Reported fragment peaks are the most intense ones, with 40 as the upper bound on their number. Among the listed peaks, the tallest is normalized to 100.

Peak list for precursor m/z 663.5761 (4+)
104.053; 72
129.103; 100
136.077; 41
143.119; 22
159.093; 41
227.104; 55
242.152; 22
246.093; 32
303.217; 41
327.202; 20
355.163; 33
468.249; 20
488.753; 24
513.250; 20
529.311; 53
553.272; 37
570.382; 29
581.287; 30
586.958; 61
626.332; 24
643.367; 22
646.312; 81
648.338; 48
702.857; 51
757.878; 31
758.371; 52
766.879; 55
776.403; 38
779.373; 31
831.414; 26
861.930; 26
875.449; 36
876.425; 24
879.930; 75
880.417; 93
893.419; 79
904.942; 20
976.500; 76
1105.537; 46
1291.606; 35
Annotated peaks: y2 303.217 | y4 529.311 | y5 643.367 | y7 875.449 | y8 976.500 | y8 2+ 488.753 | y9 1105.537 | y9 2+ 553.272 | y10 1291.606 | y10 2+ 646.312 | y11 2+ 702.857 | y12 2+ 766.879 | y13 2+ 831.414 | y14 2+ 879.930 | y14 3+ 586.958 | b6 648.338 | b7 779.373 | b8 893.419 | y5-NH3 626.332 | y12-H2O 2+ 757.878 | y12-NH3 2+ 758.371 | b15-NH3 2+ 880.417 | internal-PE 227.104 | internal-QL 242.152 | internal-MN 246.093 | internal-PEQ 355.163 | internal-PEQL 468.249 | Imm-M 104.053 | Imm-Y 136.077 | Imm-W 159.093
First choice: YKGLGEMNPEQLWETTMNPEKR
Posterior probability: 98%
Modified residues: none
Molecular formula: C115H179N31O37S2
Error: +8.8 ppm
Intensity explained: 81%
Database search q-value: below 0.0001
Protein: DNA gyrase subunit B (gyrB, A0A4V0YQB4)
Neutral mass: 2650.275 Da

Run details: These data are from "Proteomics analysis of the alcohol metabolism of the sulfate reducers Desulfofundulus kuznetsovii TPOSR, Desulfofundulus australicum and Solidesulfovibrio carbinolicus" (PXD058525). The sample: material: cells; genotype: wild type; treatment: electron donor: ethanol; dose: 20 mM; medium: sulfate basal medium with cobalt and vitamin B12; time: mid-exponential phase. Proteins were proteolysed with trypsin. Tandem mass spectra were obtained on Orbitrap Exploris 480 by means of HCD fragmentation.